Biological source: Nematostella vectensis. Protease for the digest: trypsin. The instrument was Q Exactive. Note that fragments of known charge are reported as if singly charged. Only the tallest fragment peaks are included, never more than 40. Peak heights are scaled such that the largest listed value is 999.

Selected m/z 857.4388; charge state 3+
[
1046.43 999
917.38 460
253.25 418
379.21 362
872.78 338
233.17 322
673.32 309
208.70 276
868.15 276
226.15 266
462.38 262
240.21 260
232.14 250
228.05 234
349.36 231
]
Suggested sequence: LFPLGPGFQLVELIEDEYMFGR [toss-up]
Neutral mass: 2569.295 Da
Fragment annotation: 1046.43 y8 | 917.38 y7 | 379.21 y3 | 233.17 a2 | 673.32 y5 | 232.14 y2